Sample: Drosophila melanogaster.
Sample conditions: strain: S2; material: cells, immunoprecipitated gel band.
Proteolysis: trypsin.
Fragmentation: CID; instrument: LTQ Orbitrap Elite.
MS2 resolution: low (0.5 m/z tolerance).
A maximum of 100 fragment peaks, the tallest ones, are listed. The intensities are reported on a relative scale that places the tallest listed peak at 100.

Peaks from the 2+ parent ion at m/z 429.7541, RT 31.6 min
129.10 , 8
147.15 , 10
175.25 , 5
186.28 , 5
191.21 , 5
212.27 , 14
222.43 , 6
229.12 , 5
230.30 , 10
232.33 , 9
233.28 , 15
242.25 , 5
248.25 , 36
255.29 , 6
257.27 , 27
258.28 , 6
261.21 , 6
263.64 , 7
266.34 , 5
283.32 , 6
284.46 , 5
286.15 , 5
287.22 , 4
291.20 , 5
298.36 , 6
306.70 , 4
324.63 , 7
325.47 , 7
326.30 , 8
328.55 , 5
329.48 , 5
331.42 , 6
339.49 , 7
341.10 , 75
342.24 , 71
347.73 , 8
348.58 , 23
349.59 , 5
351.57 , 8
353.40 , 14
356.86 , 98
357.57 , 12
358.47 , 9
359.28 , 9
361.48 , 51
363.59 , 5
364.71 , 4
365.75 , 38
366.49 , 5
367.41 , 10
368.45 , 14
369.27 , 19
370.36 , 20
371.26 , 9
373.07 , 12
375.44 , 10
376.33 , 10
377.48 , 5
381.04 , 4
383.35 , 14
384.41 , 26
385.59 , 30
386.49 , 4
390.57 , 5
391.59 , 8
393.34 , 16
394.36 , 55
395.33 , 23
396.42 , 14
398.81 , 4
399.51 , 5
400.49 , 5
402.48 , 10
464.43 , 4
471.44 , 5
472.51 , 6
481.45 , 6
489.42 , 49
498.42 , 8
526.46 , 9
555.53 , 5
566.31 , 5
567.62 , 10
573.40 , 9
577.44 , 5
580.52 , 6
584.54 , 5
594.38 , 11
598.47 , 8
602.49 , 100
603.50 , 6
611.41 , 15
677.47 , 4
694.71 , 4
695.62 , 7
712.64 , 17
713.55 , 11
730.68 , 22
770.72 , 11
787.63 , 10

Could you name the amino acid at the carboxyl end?
Lysine [K].

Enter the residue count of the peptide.
It has 8 residues.

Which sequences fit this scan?
1. AGQLQLTK | confident

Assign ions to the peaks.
{"129.10": "b2", "147.15": "y1", "230.30": "y2-H2O", "248.25": "y2", "257.27": "b3", "353.40": "b4-NH3", "361.48": "y3", "365.75": "y6 2+", "370.36": "b4", "394.36": "y7 2+", "471.44": "y4-H2O", "481.45": "b5-NH3", "489.42": "y4", "498.42": "b5", "584.54": "y5-H2O", "594.38": "b6-NH3", "602.49": "y5", "603.50": "y5 iso1", "611.41": "b6", "712.64": "b7 or y6-H2O", "730.68": "y6", "787.63": "y7"}

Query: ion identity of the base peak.
The ion y5 gives the peak at m/z 602.49; it corresponds to the last 5 residues (LQLTK), charge 1+.